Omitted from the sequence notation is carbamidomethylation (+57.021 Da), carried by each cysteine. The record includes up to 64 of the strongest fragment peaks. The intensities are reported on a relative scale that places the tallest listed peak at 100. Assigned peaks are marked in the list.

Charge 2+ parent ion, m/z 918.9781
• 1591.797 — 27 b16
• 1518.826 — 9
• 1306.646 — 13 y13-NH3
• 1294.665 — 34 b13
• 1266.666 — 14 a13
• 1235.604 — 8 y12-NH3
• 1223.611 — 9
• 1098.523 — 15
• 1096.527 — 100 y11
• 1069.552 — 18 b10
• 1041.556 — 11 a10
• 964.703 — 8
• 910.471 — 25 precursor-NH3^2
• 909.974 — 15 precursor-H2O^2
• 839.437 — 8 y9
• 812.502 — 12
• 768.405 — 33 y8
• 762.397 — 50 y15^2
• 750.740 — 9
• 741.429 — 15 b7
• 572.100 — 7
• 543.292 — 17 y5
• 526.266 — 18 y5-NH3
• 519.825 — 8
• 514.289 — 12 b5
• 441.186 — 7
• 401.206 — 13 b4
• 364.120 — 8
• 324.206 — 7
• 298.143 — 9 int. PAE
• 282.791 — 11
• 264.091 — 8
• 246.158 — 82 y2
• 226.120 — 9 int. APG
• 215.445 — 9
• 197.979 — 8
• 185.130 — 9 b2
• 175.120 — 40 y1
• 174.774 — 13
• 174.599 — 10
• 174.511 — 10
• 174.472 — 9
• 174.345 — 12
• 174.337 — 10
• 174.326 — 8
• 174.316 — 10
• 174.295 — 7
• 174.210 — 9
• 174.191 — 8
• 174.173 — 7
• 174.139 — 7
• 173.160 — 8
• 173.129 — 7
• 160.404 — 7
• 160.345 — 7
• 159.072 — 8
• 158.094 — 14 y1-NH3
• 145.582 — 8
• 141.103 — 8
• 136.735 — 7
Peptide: LAESLARPCAPGAPAEAR - 0.99
PTMs: only the fixed ones
Elemental formula: C77H129N25O25S
Intensity explained: 65%
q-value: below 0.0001
Protein's organism: Homo sapiens
Precursor neutral mass: 1835.942 Da

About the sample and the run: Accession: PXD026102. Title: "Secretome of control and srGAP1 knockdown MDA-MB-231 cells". Taxon: Homo sapiens. The study asks how knockdown of the Rho GTPase-activating protein srGAP1 changes the proteins secreted by MDA-MB-231 breast cancer cells, in relation to metastasis. Conditioned media from control and srGAP1 shRNA knockdown cells were compared by label-free proteomics, with three biological replicates each measured in technical duplicate. Conditions of this sample: strain: MDA-MB-231; material: conditioned medium (secretome); health: breast cancer; time: 48 h conditioning. Cleavage enzyme: trypsin. Spectra were acquired on Q Exactive HF.